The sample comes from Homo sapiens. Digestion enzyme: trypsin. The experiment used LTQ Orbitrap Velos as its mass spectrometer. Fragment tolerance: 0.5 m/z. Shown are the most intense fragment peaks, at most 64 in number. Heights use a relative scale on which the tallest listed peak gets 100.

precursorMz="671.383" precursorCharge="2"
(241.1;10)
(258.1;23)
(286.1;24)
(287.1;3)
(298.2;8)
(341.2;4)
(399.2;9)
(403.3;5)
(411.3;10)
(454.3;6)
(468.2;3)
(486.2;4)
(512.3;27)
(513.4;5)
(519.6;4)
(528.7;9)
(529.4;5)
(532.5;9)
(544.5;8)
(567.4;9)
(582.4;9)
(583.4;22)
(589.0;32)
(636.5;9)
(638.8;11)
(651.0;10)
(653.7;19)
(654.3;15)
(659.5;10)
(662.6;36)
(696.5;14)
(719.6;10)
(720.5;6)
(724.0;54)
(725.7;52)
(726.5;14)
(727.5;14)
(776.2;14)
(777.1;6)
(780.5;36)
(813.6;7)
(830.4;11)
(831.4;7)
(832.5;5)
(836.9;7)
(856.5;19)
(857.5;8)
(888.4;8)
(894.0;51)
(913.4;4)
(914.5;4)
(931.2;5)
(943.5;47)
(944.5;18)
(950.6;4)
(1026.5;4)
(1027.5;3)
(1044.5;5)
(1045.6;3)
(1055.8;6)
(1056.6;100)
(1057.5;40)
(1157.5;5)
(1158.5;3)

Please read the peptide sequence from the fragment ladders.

A neutral mass of 1340.751 Da follows from the precursor at m/z 671.383 with charge 2+.

y ladder as read from the C-terminus, with water plus a proton (19.018) as the base:
y ion 298.2: +279.2 = an unread stretch
y ion 411.3: +113.1 = L/I
y ion 512.3: +101.0 = T
y ion 583.4: +71.1 = A
y ion 696.5: +113.1 = L/I
y ion 856.5: +160.0 = C(+57.02)
y ion 943.5: +87.0 = S
y ion 1056.6: +113.1 = L/I
From the last y ion to the whole peptide (MH+): 285.2 = tentatively E + R, or V + W, order unknown

Stepping through the b ions from the N-terminus, beginning from a proton (1.007):
b2 286.1: +285.1 = tentatively E + R, or V + W, order unknown
b3 399.2: +113.1 = L/I
b4 486.2: +87.0 = S
b ion 830.4: +344.2 = an unread stretch
b ion 1044.5: +214.1 = tentatively D + V, or L/I + T, order unknown
b ion 1157.5: +113.0 = L/I
How far from the last b ion to MH+ minus water? 166.2 = an unread stretch

Together the steps give {285.1}LSC[+57.0215]LATLL{166.2}, with each open stretch written as its mass. Leu and Ile weigh the same, so both are written L.

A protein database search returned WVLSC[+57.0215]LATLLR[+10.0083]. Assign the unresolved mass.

285.1: WV, 285.148 by calculation
166.2: R[+10.0083], 166.109 by calculation
Peptide mass: 1340.751 Da (calculated).

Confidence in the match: 0.99
Matched peaks: 258.1 -> a(2)+, 286.1 -> b(2)+, 298.2 -> y(2)+, 399.2 -> b(3)+, 411.3 -> y(3)+, 468.2 -> b(4)-H2O+, 486.2 -> b(4)+, 512.3 -> y(4)+, 513.4 -> y(4)+ iso1, 583.4 -> y(5)+, 662.6 -> precursor-H2O++, 696.5 -> y(6)+, 830.4 -> b(7)+, 831.4 -> b(7)+ iso1, 856.5 -> y(7)+, 857.5 -> y(7)+ iso1, 913.4 -> b(8)-H2O+, 943.5 -> y(8)+, 944.5 -> y(8)+ iso1, 1026.5 -> b(9)-H2O+, 1044.5 -> b(9)+, 1045.6 -> b(9)+ iso1, 1056.6 -> y(9)+, 1057.5 -> y(9)+ iso1, 1157.5 -> b(10)+, 1158.5 -> b(10)+ iso1